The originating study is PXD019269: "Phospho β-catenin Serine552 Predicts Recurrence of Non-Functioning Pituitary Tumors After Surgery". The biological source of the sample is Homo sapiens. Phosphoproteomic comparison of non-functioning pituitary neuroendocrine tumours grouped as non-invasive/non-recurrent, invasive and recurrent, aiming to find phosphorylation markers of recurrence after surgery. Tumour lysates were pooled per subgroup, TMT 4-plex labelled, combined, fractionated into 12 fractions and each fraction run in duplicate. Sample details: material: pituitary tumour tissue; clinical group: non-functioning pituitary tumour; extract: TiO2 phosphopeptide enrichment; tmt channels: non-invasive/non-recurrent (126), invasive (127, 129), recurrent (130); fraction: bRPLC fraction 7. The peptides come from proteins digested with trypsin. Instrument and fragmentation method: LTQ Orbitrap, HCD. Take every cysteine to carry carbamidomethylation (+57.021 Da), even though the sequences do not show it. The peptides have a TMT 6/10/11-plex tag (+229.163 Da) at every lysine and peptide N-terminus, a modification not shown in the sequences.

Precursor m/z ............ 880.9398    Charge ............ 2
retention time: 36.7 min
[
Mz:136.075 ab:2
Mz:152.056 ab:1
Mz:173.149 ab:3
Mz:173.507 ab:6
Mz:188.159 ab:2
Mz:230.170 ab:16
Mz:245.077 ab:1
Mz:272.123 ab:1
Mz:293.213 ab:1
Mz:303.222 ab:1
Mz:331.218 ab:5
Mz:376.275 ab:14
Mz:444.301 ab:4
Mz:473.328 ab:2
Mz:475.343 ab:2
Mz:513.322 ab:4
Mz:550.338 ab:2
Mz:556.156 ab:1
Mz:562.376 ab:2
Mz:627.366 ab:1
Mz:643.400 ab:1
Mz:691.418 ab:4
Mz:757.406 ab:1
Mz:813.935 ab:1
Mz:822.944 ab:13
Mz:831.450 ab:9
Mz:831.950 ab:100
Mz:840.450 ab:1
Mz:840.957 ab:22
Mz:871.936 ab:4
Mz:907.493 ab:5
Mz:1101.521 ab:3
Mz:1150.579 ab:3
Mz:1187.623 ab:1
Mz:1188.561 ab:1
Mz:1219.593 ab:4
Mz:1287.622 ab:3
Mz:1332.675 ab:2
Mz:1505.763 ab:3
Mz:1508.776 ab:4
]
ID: TLS(ph)NESEESVK
Posterior probability: 0.99
PTMs: phosphorylation on S3; Theoretical neutral mass: 1759.8647 Da; Matched intensity: 69%; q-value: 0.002; From protein: Lysine-specific demethylase 2B (KDM2B, Q8NHM5); Organism: Homo sapiens; Observed mass: 1759.865 Da
Matched peaks:
[
Mz:136.075 ab:2 id:n/a
Mz:152.056 ab:1 id:n/a
Mz:173.149 ab:3 id:n/a
Mz:173.507 ab:6 id:n/a
Mz:188.159 ab:2 id:n/a
Mz:230.170 ab:16 id:whole tag
Mz:245.077 ab:1 id:n/a
Mz:272.123 ab:1 id:n/a
Mz:293.213 ab:1 id:n/a
Mz:303.222 ab:1 id:a(1)
Mz:331.218 ab:5 id:b(1)
Mz:376.275 ab:14 id:y(1)
Mz:444.301 ab:4 id:b(2)
Mz:473.328 ab:2 id:n/a
Mz:475.343 ab:2 id:y(2)
Mz:513.322 ab:4 id:b(3)-H3PO4
Mz:550.338 ab:2 id:n/a
Mz:556.156 ab:1 id:n/a
Mz:562.376 ab:2 id:y(3)
Mz:627.366 ab:1 id:b(4)-H3PO4
Mz:643.400 ab:1 id:n/a
Mz:691.418 ab:4 id:y(4)
Mz:757.406 ab:1 id:n/a
Mz:813.935 ab:1 id:n/a
Mz:822.944 ab:13 id:n/a
Mz:831.450 ab:9 id:n/a
Mz:831.950 ab:100 id:p-H3PO4 2+
Mz:840.450 ab:1 id:n/a
Mz:840.957 ab:22 id:n/a
Mz:871.936 ab:4 id:p-H2O 2+
Mz:907.493 ab:5 id:y(6)
Mz:1101.521 ab:3 id:b(8)-H3PO4
Mz:1150.579 ab:3 id:y(8)
Mz:1187.623 ab:1 id:n/a
Mz:1188.561 ab:1 id:b(9)-H3PO4
Mz:1219.593 ab:4 id:y(9)-H3PO4
Mz:1287.622 ab:3 id:b(10)-H3PO4
Mz:1332.675 ab:2 id:y(10)-H3PO4
Mz:1505.763 ab:3 id:n/a
Mz:1508.776 ab:4 id:n/a
]